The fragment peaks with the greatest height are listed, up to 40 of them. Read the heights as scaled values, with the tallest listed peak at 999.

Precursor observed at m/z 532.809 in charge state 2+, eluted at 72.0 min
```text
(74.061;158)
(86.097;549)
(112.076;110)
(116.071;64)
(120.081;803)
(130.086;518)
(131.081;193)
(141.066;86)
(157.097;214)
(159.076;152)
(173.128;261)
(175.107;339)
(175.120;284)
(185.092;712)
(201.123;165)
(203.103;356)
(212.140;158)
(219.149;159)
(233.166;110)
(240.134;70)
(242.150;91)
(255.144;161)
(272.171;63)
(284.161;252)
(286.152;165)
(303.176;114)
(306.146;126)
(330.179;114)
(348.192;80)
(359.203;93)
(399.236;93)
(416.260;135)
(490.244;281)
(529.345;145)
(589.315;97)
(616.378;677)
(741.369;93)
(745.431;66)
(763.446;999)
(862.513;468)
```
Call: STIFSLIQR - 0.99
Elemental formula: C48H81N13O14
Observed mass: 1063.603 Da
Order not fixed by the main ion series: S1-I3
Ions assigned:
T immonium: 74.06
L/I immonium: 86.10
F immonium: 120.08
internal-SL-28: 173.13
y1: 175.12
internal-SL: 201.12
internal-IQ: 242.15
b3-18: 284.16
y2-17: 286.15
y2: 303.18
internal-IFS-18: 330.18
internal-IFS: 348.19
y3-17: 399.24
y3: 416.26
y4: 529.35
y5: 616.38
y6-18: 745.43
y6: 763.45
Probably mixed in: SAFINGDLSTVMSPR/3 at m/z 532.27, with b2 159.08, y2 272.17, b3 306.15, y3 359.20, y4 490.24, y5 589.32

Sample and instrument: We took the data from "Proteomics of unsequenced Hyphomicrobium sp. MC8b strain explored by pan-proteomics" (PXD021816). Sample from Hyphomicrobium sp. MC8b. Sample conditions: strain: MC8b; material: cells; medium: mineral minimal medium; time: exponential phase; genome: PRJEB40967. The peptides come from proteins digested with trypsin. Measured on Q Exactive HF.